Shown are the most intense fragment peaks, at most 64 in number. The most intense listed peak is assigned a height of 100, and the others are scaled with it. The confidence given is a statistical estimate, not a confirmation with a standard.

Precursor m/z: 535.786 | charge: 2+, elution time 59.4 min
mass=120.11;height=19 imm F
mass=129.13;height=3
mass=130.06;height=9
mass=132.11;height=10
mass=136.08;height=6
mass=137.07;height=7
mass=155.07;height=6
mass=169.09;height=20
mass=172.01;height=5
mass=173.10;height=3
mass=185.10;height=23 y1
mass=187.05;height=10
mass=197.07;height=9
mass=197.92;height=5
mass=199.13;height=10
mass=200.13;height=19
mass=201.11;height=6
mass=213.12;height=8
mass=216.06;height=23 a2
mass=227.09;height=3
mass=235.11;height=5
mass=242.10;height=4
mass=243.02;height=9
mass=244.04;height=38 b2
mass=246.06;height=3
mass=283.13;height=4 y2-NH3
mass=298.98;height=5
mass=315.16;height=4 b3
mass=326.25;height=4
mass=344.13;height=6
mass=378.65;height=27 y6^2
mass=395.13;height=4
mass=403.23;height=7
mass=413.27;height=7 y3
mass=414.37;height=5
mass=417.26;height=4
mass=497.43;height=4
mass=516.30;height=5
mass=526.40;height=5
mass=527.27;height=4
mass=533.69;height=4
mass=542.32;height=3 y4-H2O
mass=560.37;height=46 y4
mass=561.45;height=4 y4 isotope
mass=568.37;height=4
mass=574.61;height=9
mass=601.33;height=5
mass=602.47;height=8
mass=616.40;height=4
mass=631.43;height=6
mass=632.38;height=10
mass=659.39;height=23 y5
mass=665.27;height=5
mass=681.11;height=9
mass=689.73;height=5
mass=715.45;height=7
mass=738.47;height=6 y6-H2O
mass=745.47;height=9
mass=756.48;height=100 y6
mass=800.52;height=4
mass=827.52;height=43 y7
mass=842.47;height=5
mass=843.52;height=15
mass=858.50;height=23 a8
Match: GWAPVFLDR(+10)
Confidence in the match: very strong
PTMs: a heavy SILAC label on R9
Chemical formula: C45[13C]6H73N9[15N]4O12
Calculated mass: 1069.5584 Da
Matched intensity: 55%
Backbone bonds with an ion: 6 of 8
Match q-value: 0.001
Organism: Homo sapiens
Measured neutral mass: 1069.557 Da
Stretches of unproven order: G1-W2, L7-D8

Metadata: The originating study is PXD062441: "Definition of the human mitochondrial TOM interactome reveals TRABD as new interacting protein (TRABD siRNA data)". This one is from Homo sapiens. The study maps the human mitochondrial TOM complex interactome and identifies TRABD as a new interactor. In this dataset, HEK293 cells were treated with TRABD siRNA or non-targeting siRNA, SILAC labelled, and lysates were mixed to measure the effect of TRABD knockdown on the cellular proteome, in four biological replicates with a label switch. The sample: strain: HEK293 Flp-In T-REx; material: whole cell lysate; medium: SILAC DMEM high glucose with 10% dialyzed FBS; time: 72 h after siRNA transfection; silac mix: TRABD siRNA versus non-targeting siRNA. The digesting enzyme was trypsin. Fragmentation was carried out by HCD, with Orbitrap Ascend as the instrument. Expect fragment mass errors of up to 0.5 m/z.